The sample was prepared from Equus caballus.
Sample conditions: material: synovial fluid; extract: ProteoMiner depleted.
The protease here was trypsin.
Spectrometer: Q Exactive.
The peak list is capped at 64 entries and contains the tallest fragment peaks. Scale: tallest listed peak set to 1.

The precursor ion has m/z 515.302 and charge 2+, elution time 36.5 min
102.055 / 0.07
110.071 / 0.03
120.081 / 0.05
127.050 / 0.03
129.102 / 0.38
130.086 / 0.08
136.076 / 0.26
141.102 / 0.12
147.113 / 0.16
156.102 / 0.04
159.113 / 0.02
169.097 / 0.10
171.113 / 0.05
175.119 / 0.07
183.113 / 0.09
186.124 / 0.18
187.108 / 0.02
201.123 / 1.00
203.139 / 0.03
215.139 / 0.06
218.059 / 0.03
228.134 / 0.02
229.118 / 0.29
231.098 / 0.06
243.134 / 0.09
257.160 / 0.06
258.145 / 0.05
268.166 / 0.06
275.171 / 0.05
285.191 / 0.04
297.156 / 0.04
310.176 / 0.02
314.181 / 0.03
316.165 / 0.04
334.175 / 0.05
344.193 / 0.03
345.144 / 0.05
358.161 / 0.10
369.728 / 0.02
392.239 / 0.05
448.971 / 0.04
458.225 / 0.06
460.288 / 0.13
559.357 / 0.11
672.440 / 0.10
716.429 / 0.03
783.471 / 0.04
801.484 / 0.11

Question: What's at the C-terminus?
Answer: Lysine, written K.

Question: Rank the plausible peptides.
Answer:
#1 DLELVK[+57.0215]QK [0.90]

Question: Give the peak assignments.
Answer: 147.113 y1, 275.171 y2, 460.288 y3, 559.357 y4, 672.440 y5, 801.484 y6, 229.118 b2, 358.161 b3, 129.102 y1-H2O, 130.086 y1-NH3, 257.160 y2-H2O, 258.145 y2-NH3, 783.471 y6-H2O, 392.239 y6-H2O^2, 201.123 a2, 215.139 int. LE-CO, 243.134 int. LE, 285.191 int. VK[+57.0215], 314.181 int. K[+57.0215]Q, 102.055 imm(E)